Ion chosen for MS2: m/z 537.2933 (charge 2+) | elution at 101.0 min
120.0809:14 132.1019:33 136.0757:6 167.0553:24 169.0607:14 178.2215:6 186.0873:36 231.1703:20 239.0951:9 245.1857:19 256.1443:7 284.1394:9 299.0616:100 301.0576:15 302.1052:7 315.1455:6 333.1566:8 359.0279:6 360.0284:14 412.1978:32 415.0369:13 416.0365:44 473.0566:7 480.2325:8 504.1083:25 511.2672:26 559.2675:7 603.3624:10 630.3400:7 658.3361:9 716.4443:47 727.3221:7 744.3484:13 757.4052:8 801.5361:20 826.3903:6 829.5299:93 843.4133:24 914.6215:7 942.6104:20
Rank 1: GQFPWQVVL 99%
Modifications: none
Formula: C53H76N12O12
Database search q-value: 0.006
Protein match: Coagulation factor IX (F9, P00740)
Location: 236-244
Organism: Homo sapiens
Stretches of unproven order: G1-Q2, P4-Q6
Assignments:
| m/z | ion |
|---|---|
| 132.10 | y1 +L |
| 231.17 | y2 +V |
| 186.09 | b2 +GQ |
| 333.16 | b3 +F |
| 744.35 | b6 +PWQ |
| 843.41 | b7 +V |
| 169.06 | b2-17 |
| 315.15 | b3-18 |
| 412.20 | b4-18 |
| 727.32 | b6-17 |
| 826.39 | b7-17 |
| 511.27 | internal PWQV |
| 559.27 | internal QFPW |
| 120.08 | imm. F |

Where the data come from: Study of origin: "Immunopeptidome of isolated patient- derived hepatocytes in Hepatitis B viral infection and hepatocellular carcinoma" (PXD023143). This sample is of Homo sapiens origin. HLA-I immunoprecipitation from isolated hepatocytes; peptides eluted with 0.15% TFA, 10 kDa filtered, C18/HLB desalted; nanoLC (50 cm C18, 2 h gradient) on Orbitrap Fusion Lumos, positive mode, DDA with HCD fragmentation. Sample details: extract: HLA-I bound peptides (immunoprecipitation). The peptides were measured without protease digestion. Instrument: Orbitrap Fusion Lumos; fragmentation: HCD.